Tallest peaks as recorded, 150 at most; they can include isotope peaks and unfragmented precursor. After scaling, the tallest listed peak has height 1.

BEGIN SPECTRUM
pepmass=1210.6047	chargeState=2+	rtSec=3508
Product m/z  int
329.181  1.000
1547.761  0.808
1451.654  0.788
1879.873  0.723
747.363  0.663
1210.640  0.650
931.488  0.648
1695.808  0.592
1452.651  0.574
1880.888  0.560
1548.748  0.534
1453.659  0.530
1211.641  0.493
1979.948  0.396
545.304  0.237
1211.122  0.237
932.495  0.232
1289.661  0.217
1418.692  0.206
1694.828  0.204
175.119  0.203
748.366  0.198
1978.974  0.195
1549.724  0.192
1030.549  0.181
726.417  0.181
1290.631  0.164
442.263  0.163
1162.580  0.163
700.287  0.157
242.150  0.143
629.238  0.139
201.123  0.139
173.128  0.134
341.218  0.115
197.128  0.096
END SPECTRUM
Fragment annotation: 175.119 [y(1)+ +R], 545.304 [y(4)+ +EQL], 747.363 [y(6)+ +SD], 931.488 [y(8)+ +AL], 1030.549 [y(9)+ +V], 1289.661 [y(11)+ +QM], 1418.692 [y(12)+ +E], 1547.761 [y(13)+ +E], 1694.828 [y(14)+ +F], 1879.873 [y(16)+ +NA], 1978.974 [y(17)+ +V], 201.123 [b(2)+ +TV], 329.181 [b(3)+ +Q], 442.263 [b(4)+ +L], 726.417 [b(7)+ +VNA], 173.128 [a(2)+], 242.150 [internal-QL], 341.218 [internal-VQL], 748.366 [y(6)+ M+1], 932.495 [y(8)+ M+1], 1880.888 [y(16)+ M+1]
Best candidate: TVQLVNAFEEQMVALSDEQLR
Confidence: 99%
Other candidates: none close
Calculated mass: 2419.2053 Da
Error: -4.3 ppm
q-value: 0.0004
Order not shown by the fragments: T1-V2, N6-A7, Q11-M12, A14-L15, S16-D17, E18-L20

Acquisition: Digestion protease: trypsin. Tandem mass spectra were obtained on Q Exactive.